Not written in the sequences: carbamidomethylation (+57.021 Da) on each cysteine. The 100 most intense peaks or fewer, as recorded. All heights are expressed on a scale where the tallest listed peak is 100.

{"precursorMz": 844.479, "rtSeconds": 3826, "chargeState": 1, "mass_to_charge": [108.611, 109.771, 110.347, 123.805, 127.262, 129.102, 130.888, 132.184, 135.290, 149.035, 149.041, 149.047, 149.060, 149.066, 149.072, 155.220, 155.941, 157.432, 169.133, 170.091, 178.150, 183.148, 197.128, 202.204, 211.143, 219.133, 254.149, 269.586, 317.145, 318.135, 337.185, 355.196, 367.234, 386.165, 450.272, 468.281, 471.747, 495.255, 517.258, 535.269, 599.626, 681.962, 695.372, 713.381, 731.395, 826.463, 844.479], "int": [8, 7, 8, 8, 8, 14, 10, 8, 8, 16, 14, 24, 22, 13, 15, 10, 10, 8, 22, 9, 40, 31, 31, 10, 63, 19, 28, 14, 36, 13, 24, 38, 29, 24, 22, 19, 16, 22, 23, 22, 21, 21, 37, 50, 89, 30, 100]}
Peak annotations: 844.479 (prec), 731.395 (y8), 211.143 (b2), 713.381 (b8), 355.196 (PVGT internal), 695.372 (b8-H2O), 317.145 (GTGT internal), 183.148 (a2), 197.128 (PV internal), 826.463 (prec-H2O), 367.234 (b4), 254.149 (PVG internal), 517.258 (y6-H2O), 169.133 (PV-CO internal), 535.269 (y6), 450.272 (b5-H2O), 219.133 (y2), 468.281 (b5)
Likeliest peptide: LPVGTGTSL (95%)
Theoretical neutral mass: 843.4702 Da
Explained intensity: 62%
Backbone bonds with an ion: 7 of 8
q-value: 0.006
Protein's organism: Homo sapiens
Neutral mass: 843.472 Da
Residues whose order the peaks leave open: G6-T7

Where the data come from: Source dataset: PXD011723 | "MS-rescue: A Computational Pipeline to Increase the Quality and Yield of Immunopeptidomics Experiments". Sample: Homo sapiens. The sample: strain: Jurkat; material: cells; health: T-cell acute lymphoblastic leukemia; treatment: lysis with sodium deoxycholate; dose: 0.25% (w/v); extract: HLA class I immunoprecipitation (W6/32); fraction: pooled even fractions. Digestion: none; peptides measured without protease treatment. Mass spectrometer used: Orbitrap Fusion Lumos.